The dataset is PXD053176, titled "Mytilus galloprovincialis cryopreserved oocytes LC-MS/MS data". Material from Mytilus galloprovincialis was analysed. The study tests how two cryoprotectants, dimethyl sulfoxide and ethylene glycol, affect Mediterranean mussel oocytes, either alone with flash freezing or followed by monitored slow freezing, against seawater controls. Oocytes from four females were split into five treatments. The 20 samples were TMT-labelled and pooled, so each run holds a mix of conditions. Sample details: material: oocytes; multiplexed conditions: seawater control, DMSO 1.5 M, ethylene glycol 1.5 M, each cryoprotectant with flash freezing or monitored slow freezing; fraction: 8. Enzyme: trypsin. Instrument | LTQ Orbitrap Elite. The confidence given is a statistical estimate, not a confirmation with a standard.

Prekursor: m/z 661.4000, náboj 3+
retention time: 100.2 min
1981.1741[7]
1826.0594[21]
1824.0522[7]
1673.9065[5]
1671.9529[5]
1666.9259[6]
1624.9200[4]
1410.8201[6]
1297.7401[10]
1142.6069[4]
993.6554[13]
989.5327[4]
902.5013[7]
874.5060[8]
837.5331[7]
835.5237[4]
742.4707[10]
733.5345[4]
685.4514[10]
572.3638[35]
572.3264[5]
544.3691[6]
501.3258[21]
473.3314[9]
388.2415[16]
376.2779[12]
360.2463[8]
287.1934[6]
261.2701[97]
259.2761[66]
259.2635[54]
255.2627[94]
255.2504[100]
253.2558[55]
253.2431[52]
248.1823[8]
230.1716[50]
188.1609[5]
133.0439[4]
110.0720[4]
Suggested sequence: (+229.16)-GTLALGC(+57.02)SPYK(+229.16)K(+229.16) [0.99]
Modified residues: a TMT 6/10/11-plex tag on the N-terminus, carbamidomethylation on C7, a TMT 6/10/11-plex tag on K11 and a TMT 6/10/11-plex tag on K12
Elemental formula: C81[13C]12H155N18[15N]3O23S
Calculated monoisotopic mass: 1981.1639 Da
Cleavages seen: 10 of 11
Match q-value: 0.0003
Protein: Secretory phospholipase A2 (MGAL_10B071357, A0A8B6EPW7)
Position in protein: 138-149
Neutral mass: 1981.178 Da
Stretches of unproven order: P9-Y10
Identified fragments: 133.0439 is imm C(cam), 230.1716 is whole tag, 287.1934 is b1, 360.2463 is a2, 376.2779 is y1, 388.2415 is b2, 473.3314 is a3, 501.3258 is b3, 544.3691 is a4, 572.3638 is b4, 685.4514 is b5, 733.5345 is y2, 742.4707 is b6, 874.5060 is a7, 902.5013 is b7, 989.5327 is b8, 993.6554 is y4, 1297.7401 is y7, 1410.8201 is y8